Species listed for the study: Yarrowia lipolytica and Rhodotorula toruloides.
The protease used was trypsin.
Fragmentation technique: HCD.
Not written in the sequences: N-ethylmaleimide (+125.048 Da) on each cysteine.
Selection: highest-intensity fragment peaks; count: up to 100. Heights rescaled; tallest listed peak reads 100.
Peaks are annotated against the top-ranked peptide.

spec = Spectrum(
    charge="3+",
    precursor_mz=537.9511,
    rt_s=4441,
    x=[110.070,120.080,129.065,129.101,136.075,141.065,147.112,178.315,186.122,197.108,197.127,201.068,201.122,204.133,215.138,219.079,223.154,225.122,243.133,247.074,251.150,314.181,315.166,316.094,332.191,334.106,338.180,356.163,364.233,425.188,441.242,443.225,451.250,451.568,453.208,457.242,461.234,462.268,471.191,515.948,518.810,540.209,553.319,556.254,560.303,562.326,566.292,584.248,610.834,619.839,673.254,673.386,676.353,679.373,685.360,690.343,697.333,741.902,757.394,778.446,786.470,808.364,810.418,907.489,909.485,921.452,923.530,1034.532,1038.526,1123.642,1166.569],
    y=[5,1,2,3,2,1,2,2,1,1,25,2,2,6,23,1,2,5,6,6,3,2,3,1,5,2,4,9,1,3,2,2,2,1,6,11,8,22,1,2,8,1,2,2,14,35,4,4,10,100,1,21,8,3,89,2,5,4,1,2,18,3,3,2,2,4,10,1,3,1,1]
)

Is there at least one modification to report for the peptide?
Modifications to report: none.

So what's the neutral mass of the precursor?
1610.831 Da, i.e. (m/z − 1.00728) × 3.

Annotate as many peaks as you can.
y1 +K (147.112), y2 +G (204.133), y3 +Q (332.191), y4 +E (461.234), y5 +V (560.303), y6 +L (673.386), y7 +I (786.470), y8 +H (923.530), y8(2+) (462.268), y9(2+) +L (518.810), y10 +S (1123.642), y10(2+) (562.326), y11(2+) +D (619.839), y12(2+) +M (685.360), y12(3+) (457.242), y13(2+) +L (741.902), b2 +EL (243.133), y1-18 (129.101), y2-18 (186.122), y3-18 (314.181), y3-17 (315.166), y4-18 (443.225), y10-18(2+) (553.319), y11-18(2+) (610.834), y12-18(2+) (676.353), b2-18 (225.122), b3-18 (356.163), b4-18 (471.191), b7-18 (808.364), b8-18 (921.452), b9-18 (1034.532), a2 (215.138), int SL (201.122), int MD-28 (219.079), int LH-28 (223.154), int MD (247.074), int LH (251.150), int MDS-18 (316.094), int MDS (334.106), int SLH (338.180), int LHI (364.233), int DSLH (453.208), imm(H) (110.070)

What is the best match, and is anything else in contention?
ELMDSLHILVEQGK
Estimated confidence: 99%